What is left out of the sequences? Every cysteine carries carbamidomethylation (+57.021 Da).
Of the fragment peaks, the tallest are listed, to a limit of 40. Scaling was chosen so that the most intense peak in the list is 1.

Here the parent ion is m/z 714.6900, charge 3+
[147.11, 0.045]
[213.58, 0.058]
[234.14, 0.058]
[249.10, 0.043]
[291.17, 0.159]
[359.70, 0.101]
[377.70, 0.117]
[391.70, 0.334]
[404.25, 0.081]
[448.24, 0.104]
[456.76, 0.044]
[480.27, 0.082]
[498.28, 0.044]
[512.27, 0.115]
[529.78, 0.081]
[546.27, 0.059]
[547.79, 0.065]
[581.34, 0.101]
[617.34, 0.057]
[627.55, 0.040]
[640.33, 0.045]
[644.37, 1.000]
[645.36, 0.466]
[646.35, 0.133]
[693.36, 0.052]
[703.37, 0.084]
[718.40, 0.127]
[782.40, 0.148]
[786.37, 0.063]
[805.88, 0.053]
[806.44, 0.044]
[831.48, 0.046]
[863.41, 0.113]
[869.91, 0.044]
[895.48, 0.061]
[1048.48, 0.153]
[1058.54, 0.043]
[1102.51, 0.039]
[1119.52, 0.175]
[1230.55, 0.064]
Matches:
  M(ox)REIVHIQAGQCGNQIGSK (confidence 0.99)
PTMs: oxidation on M1
Formula: C87H148N30O29S2
Calculated mass: 2141.0470 Da
Explained intensity: 52%
Cleavages seen: 13 of 18
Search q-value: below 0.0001
What each peak is: 147.11 y1; 234.14 y2; 291.17 y3; 404.25 y4; 646.35 y6; 703.37 y7; 863.41 y8; 1048.48 y10; 1119.52 y11; 546.27 b4; 782.40 b6; 391.70 b6^2; 895.48 b7; 448.24 b7^2; 512.27 b8^2; 547.79 b9^2; 640.33 b11^2; 805.88 b14^2; 869.91 b15^2; 1102.51 y11-NH3; 1230.55 y12-NH3; 581.34 b5-CH4SO; 718.40 b6-CH4SO; 831.48 b7-CH4SO; 693.36 precursor-CH4SO^3

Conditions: Species: Dreissena polymorpha. Proteins were digested with trypsin. The instrument used was Q Exactive.